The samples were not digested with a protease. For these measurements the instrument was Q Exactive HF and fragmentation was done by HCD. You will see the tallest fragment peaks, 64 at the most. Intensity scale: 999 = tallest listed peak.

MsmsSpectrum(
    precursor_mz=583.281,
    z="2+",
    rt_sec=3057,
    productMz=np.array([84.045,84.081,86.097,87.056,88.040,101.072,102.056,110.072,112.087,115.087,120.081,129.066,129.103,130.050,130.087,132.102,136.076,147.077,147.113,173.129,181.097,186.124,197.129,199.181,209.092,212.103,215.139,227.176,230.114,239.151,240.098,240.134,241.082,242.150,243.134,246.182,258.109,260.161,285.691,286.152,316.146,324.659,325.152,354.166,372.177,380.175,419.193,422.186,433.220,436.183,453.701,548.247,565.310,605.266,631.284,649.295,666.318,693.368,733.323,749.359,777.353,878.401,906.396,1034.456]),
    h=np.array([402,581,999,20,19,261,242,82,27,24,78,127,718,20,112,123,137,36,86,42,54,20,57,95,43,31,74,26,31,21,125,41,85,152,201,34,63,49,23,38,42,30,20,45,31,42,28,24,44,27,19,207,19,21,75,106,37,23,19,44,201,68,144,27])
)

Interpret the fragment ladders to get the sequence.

The precursor at m/z 583.281 with charge 2+ has a neutral mass of 1164.547 Da.

Reading the b ions from the N-terminus, with a proton (1.007) as the start:
b2 286.152: +285.145 = a gap that may be E + R, or V + W (this step gives no order)
b3 433.220: +147.068 = F
b4 548.247: +115.027 = D
b5 649.295: +101.048 = T
b6 777.353: +128.058 = Q
b7 906.396: +129.043 = E
b8 1034.456: +128.060 = Q
What is left from the last b ion to MH+ less water: 113.09 = L/I

These singly charged ions give only part of the sequence: [gap 285.145]FDTQEQL. Mass does not tell L from I, so L stands for either.

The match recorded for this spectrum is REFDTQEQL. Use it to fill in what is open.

Gap 285.145 -> RE (285.144)
Peptide mass: 1164.541 Da (calculated).

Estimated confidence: very high
Ions assigned: 84.045 is imm. E-H2O; 86.097 is imm. L/I; 88.040 is imm. D; 101.072 is imm. Q; 102.056 is imm. E; 112.087 is imm. R-NH3; 120.081 is imm. F; 132.102 is y(1); 242.150 is y(2)-H2O; 243.134 is y(2)-NH3; 260.161 is y(2); 286.152 is b(2); 316.146 is b(5)-H2O(2+); 325.152 is b(5)(2+); 372.177 is y(3)-NH3; 380.175 is b(6)-H2O(2+); 433.220 is b(3); 453.701 is b(7)(2+); 548.247 is b(4); 631.284 is b(5)-H2O; 649.295 is b(5); 749.359 is a(6); 777.353 is b(6); 878.401 is a(7); 906.396 is b(7); 1034.456 is b(8)